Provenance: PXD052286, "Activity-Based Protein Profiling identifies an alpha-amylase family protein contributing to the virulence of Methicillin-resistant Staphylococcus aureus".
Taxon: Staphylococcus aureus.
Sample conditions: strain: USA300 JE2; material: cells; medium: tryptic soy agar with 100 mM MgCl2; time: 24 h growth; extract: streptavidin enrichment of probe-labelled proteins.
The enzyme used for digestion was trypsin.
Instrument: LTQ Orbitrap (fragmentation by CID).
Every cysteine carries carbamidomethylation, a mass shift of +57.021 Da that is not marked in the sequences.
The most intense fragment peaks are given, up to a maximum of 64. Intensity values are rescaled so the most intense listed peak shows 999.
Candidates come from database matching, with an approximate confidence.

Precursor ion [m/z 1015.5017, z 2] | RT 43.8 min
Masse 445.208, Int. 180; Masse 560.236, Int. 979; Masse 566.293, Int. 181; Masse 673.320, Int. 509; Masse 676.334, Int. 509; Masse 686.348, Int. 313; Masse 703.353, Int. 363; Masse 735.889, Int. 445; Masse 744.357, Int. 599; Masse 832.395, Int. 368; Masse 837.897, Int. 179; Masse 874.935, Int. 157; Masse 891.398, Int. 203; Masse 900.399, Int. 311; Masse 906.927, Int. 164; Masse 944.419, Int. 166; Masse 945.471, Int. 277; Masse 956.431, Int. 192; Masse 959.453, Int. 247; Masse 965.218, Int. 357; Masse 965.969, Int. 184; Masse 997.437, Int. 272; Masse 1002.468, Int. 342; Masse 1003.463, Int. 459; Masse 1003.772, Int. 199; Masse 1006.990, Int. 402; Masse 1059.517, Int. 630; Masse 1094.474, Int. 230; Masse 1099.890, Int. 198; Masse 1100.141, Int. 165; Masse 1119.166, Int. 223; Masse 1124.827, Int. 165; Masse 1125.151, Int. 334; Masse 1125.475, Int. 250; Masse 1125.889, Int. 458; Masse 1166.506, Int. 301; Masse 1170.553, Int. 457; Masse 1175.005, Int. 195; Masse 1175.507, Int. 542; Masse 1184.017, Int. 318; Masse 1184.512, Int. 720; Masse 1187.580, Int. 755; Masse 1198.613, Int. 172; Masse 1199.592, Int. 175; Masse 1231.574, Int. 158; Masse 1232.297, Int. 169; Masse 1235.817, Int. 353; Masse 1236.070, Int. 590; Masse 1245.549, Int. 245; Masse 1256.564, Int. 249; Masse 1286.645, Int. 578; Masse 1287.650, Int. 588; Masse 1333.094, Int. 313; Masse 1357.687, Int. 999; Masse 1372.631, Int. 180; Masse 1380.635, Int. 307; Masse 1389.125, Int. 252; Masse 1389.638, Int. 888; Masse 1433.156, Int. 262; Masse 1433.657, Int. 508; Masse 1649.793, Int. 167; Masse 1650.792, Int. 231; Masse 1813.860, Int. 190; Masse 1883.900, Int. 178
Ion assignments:
- 1357.687: y12
- 560.236: b5
- 1187.580: y10
- 1059.517: y9
- 744.357: b7
- 1287.650: y11 M+1
- 1286.645: y11
- 673.320: b6
- 1170.553: y10-NH3
- 735.889: y13++
- 1006.990: parent-NH3++
- 832.395: y7
- 703.353: y6
- 945.471: y8
- 1650.792: b15 M+1
- 566.293: y5
- 445.208: b4
- 1883.900: b17
- 1198.613: b11
- 1649.793: b15
- 906.927: b16++
- 874.935: y15++
Potential peptides:
1. [Gln->pyro-Glu]-QGIYDIAVQNIEHANYAK | 99%
Bond coverage: 14 of 17
Protein: Probable glycine dehydrogenase (decarboxylating) subunit 1 (gcvPA, P64217)
Residues: 350-367
Neutral mass: 2028.989 Da
Order not fixed by the main ion series: Q1-I3, A14-N15